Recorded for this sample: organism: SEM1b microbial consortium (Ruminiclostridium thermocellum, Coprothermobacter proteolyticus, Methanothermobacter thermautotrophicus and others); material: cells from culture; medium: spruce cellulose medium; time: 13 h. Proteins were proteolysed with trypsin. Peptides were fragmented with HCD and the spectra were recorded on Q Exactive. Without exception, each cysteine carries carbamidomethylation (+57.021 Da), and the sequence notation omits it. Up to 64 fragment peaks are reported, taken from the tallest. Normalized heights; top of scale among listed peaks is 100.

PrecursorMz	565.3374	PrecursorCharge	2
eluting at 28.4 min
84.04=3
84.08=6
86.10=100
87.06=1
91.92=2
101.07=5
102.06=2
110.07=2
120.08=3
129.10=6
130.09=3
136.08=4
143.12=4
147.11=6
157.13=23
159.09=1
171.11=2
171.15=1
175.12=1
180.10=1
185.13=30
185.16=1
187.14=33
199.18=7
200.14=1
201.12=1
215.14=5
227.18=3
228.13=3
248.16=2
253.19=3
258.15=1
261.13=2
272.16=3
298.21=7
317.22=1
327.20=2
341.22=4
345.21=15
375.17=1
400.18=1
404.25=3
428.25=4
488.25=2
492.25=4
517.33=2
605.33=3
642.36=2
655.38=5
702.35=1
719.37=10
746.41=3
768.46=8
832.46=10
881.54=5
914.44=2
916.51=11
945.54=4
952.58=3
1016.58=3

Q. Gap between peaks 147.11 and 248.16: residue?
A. The distance between the peaks is 101.05, which fits the residue mass of threonine (T), 101.05.

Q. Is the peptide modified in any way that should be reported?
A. Yes, namely oxidation on M7.

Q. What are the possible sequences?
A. IAILNLM(ox)PTK
Match confidence: secure

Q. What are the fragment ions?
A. 86.10 is immonium L/I, 185.13 is b2, 157.13 is a2, 345.21 is y3, 832.46 is y7, 719.37 is y6, 768.46 is y7-64, 199.18 is IL-28 internal, 298.21 is b3, 147.11 is y1, 129.10 is y1-18, 84.08 is immonium K-17, 655.38 is y6-64, 881.54 is y8-64, 945.54 is y8, 492.25 is y4, 341.22 is ILN internal, 428.25 is y4-64, 227.18 is IL internal, 228.13 is LN internal, 605.33 is y5, 1016.58 is y9, 130.09 is y1-17, 952.58 is y9-64, 488.25 is LNLM(ox) internal, 261.13 is LM(ox) internal, 248.16 is y2, 327.20 is y3-18, 375.17 is NLM(ox) internal, 87.06 is immonium N, 200.14 is LN-28 internal, 702.35 is y6-17

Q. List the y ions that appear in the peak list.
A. y1, y2, y3, y4, y5, y6, y7, y8 and y9.

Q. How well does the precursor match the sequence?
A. Computed m/z 565.3361, giving +2.3 ppm error.

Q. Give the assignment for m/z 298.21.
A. m/z 298.21 is assigned as b3, that is, the first 3 residues (IAI), charge 1+.

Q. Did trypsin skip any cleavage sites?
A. None present.